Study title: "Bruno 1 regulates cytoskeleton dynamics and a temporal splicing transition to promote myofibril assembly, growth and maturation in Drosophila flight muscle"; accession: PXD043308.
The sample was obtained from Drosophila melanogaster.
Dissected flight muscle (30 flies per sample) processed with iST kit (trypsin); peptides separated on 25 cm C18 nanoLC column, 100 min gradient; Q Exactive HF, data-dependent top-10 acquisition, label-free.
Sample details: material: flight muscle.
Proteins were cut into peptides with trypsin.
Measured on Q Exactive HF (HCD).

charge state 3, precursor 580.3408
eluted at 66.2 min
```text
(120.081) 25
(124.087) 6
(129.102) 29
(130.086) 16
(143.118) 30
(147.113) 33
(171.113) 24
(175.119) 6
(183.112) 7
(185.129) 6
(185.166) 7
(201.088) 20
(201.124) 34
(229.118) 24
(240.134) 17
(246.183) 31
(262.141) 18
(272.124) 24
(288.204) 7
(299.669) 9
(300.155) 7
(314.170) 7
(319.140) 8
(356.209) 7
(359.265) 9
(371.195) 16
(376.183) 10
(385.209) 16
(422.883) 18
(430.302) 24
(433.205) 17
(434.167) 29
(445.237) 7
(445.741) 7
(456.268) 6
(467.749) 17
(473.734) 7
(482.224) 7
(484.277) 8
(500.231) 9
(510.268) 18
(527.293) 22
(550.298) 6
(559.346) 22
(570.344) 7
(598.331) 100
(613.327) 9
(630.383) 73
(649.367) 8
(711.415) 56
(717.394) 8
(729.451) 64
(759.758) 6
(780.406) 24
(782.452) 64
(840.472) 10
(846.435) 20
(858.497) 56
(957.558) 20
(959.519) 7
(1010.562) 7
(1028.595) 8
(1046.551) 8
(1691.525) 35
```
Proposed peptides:
  AK(cam)AQAAIAVEVAEALVK	0.55
  (cam)-AKAQAAIAVEVAEALVK	0.15
Localization is not certain.
Explained peaks (top candidate): 120.081 = b2-18^2, 129.102 = y1-18, 130.086 = y1-17, 143.118 = internal-AV-28, 147.113 = y1, 171.113 = internal-AV, 185.129 = internal-AI, 201.088 = internal-AE, 201.124 = internal-VE-28, 229.118 = internal-VE, 240.134 = b2-17, 246.183 = y2, 272.124 = internal-AEA, 299.669 = b6^2, 300.155 = internal-AVE, 314.170 = internal-EAL, 356.209 = b7^2, 359.265 = y3, 371.195 = internal-VAEA, 385.209 = internal-AEAL, 430.302 = y4, 510.268 = b5-17, 527.293 = b5, 559.346 = y5, 598.331 = b6, 630.383 = y6, 711.415 = b7, 729.451 = y7, 782.452 = b8, 858.497 = y8, 957.558 = y9, 1010.562 = b10, 1028.595 = y10